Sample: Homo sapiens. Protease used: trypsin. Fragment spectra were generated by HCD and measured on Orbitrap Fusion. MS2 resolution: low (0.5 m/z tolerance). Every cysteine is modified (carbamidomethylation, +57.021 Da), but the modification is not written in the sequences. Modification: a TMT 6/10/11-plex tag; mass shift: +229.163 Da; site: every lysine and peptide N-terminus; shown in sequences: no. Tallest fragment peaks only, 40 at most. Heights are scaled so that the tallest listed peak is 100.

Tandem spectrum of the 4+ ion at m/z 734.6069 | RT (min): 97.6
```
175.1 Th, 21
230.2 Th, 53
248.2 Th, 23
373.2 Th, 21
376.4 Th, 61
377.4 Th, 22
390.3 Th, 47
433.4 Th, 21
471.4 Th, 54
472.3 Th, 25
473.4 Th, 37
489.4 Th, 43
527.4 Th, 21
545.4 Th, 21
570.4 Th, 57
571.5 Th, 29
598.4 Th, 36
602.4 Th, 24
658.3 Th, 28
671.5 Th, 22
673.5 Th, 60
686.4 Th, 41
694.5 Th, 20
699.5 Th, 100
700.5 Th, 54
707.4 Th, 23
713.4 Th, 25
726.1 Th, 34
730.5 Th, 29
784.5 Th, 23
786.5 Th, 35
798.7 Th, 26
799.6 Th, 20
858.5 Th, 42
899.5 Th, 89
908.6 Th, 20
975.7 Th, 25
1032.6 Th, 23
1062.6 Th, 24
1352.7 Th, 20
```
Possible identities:
  GIAVEVQDTPNACATFNFLCHEGR, 90%
Modified residues: only the fixed ones
Formula: C123[13C]4H196N35[15N]O40S2
Precursor mass error: +1.0 ppm
Share of listed intensity explained: 32%
Backbone bonds with an ion: 8 of 23
Taxon: Homo sapiens
What each peak is:
y1+ 175.1
y5+ 658.3
y8+ 1032.6
b3+ 471.4
b4+ 570.4
b5+ 699.5
b6+ 798.7
b22++ 1352.7
b7-H2O+ 908.6
a5+ 671.5
parent-H2O++++ 730.5
b5+ iso1 700.5